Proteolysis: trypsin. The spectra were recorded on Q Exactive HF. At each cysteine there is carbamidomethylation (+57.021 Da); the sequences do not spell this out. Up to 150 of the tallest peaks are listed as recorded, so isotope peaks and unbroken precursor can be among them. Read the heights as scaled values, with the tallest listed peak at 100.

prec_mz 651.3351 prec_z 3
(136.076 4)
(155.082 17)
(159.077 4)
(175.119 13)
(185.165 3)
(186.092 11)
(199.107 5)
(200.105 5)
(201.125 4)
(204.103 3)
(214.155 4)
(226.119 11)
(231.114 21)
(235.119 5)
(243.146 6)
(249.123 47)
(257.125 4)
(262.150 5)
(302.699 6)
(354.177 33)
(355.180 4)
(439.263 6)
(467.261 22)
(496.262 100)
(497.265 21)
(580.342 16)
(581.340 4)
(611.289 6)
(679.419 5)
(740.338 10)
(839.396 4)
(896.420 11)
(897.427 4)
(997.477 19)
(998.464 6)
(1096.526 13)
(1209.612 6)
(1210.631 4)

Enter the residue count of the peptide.
Number of residues: 18.

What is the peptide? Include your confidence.
EFPGAQILVTGVEDPHSR, confident, 99%

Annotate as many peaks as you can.
155.082 → int PG
159.077 → int TG
175.119 → y(1)
200.105 → y(3)^2+
201.125 → int VT
226.119 → int PGA
235.119 → int PH
249.123 → a(2)
257.125 → int GAQ
262.150 → y(2)
354.177 → int PGAQ
355.180 → int PGAQ M+1
467.261 → int PGAQI
496.262 → y(4)
497.265 → y(4) M+1
580.342 → int PGAQIL
581.340 → int PGAQIL M+1
611.289 → y(5)
740.338 → y(6)
839.396 → y(7)
896.420 → y(8)
897.427 → y(8) M+1
997.477 → y(9)
1096.526 → y(10)
1209.612 → y(11)

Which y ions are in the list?
y1, y2, y3, y4, y5, y6, y7, y8, y9, y10 and y11.